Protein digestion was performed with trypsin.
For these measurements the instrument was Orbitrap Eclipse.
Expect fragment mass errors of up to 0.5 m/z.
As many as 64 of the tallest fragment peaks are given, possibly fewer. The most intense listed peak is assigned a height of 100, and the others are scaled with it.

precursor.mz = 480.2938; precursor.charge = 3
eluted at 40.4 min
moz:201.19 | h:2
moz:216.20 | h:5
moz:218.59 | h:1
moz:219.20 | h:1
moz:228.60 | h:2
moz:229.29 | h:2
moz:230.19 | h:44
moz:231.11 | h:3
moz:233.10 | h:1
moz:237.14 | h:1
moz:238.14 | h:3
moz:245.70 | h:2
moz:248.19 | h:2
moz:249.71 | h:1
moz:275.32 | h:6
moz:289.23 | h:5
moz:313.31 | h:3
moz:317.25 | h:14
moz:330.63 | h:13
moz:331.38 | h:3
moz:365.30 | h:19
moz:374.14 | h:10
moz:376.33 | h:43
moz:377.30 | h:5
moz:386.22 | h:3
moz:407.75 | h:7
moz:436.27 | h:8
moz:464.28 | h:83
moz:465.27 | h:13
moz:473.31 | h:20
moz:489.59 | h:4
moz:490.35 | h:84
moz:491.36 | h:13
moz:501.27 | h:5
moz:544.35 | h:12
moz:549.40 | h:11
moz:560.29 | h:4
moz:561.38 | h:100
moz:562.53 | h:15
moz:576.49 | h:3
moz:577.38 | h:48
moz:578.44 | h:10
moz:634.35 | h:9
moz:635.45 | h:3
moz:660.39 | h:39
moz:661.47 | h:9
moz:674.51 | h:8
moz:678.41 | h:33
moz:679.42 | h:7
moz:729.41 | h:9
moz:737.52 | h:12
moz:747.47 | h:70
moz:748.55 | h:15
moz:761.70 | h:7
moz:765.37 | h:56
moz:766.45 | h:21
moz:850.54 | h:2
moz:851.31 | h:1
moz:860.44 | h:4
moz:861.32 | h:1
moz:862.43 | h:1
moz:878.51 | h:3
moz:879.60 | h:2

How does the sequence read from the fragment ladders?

For precursor m/z 480.2938 and charge 3+: neutral mass 1437.860 Da.

Here is the y series, read from the C-terminus and starting from water plus a proton (19.018):
y1 376.33: +357.31 = K(+229.16)
y2 490.35: +114.02 = N
y3 561.38: +71.03 = A
y4 674.51: +113.13 = L/I
Going from the last y ion to the whole peptide (MH+): 764.36 = a gap, left open

b series from the N-terminal end, starting value H+ (1.007):
b1 317.25: +316.24 = S with the terminal +229.16
b2 464.28: +147.03 = F
b3 577.38: +113.10 = L/I
b4 678.41: +101.03 = T
b5 765.37: +86.96 = S
b6 878.51: +113.14 = L/I
End of the b ladder to MH+ - H2O: 542.35 = a gap, left open

The spectrum is assigned to (tmt)-SFITSIANK(tmt), calculated mass 1437.860 Da. The mass differences alone cannot distinguish L from I.

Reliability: 99%
Matched peaks:
289.23 → a1
317.25 → b1
330.63 → b4-H2O(2+)
376.33 → y1
377.30 → y1 isotope
436.27 → a2
464.28 → b2
465.27 → b2 isotope
473.31 → y2-NH3
490.35 → y2
491.36 → y2 isotope
544.35 → y3-NH3
549.40 → a3
561.38 → y3
562.53 → y3 isotope
577.38 → b3
578.44 → b3 isotope
660.39 → b4-H2O
661.47 → b4-H2O isotope
674.51 → y4
678.41 → b4
679.42 → b4 isotope
747.47 → b5-H2O
748.55 → b5-H2O isotope
765.37 → b5
766.45 → b5 isotope
878.51 → b6
879.60 → b6 isotope